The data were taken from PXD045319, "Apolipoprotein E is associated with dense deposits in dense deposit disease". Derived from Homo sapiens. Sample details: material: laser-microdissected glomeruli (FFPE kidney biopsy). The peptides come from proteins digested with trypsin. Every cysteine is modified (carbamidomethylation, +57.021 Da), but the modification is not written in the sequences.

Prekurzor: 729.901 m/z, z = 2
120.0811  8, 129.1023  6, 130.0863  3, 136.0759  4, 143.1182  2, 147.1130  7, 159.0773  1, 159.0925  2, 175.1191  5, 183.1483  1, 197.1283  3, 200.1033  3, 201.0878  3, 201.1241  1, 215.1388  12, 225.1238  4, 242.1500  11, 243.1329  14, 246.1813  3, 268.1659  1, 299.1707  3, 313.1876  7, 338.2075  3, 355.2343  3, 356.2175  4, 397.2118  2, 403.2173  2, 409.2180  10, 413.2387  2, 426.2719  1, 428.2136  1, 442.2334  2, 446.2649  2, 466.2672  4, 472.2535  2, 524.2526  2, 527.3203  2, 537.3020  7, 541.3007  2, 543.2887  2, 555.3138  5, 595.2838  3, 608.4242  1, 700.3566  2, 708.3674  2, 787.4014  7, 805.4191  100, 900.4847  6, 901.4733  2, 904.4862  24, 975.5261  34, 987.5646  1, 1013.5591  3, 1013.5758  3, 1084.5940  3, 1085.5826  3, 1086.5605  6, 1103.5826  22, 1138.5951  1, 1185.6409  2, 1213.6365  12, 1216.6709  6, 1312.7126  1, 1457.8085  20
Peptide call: ELLQAVPLADSFR
Confidence: 99%
PTMs: none; Share of listed intensity explained: 75%; Bond coverage: 9 of 12; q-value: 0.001; Protein's organism: Homo sapiens; Measured neutral mass: 1457.787 Da
Peak identities:
175.1191,y1
409.2180,y3
595.2838,y5
708.3674,y6
805.4191,y7
403.2173,y7++
904.4862,y8
975.5261,y9
1103.5826,y10
1216.6709,y11
243.1329,b2
356.2175,b3
555.3138,b5
787.4014,y7-H2O
1085.5826,y10-H2O
1086.5605,y10-NH3
543.2887,y10-H2O++
225.1238,b2-H2O
338.2075,b3-H2O
466.2672,b4-H2O
537.3020,b5-H2O
215.1388,a2
527.3203,a5
197.1283,internal VP
200.1033,internal QA
242.1500,internal LQ
268.1659,internal AVP
299.1707,internal QAV
313.1876,internal LQA
355.2343,internal LLQ
426.2719,internal LLQA
120.0811,immonium F